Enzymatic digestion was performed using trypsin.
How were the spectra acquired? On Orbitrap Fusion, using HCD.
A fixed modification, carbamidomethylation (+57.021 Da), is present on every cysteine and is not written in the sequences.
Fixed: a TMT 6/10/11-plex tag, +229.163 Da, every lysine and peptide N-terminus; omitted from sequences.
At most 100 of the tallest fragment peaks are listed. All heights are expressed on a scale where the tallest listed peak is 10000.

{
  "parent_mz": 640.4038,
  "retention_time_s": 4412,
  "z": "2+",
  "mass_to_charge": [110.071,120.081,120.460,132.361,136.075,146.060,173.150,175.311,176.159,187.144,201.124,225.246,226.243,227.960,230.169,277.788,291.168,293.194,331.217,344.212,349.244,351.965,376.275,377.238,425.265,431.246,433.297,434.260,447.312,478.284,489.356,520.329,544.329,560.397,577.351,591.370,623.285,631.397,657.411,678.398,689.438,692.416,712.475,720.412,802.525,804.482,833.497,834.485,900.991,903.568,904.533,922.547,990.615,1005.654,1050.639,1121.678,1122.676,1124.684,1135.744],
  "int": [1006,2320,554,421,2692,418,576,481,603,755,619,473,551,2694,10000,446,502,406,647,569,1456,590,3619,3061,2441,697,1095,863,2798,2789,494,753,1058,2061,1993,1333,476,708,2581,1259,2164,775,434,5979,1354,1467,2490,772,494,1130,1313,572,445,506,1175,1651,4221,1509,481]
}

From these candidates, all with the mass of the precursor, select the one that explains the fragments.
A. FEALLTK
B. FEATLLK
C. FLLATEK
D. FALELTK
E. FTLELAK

E - FTLELAK. For the b and y ions, the match counts are 4 for A, 5 for B, 4 for C, 4 for D and 12 for E.

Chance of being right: 99%
Peaks accounted for:
imm(F) 120.081
whole tag 230.169
a_1 349.244
y_1 376.275
b_1 377.238
y_2 447.312
b_2 478.284
y_3 560.397
b_3 591.370
precursor-H2O²⁺ 631.397
y_4 689.438
a_4 692.416
b_4 720.412
y_5 802.525
b_5 833.497
y_6 903.568
b_6 904.533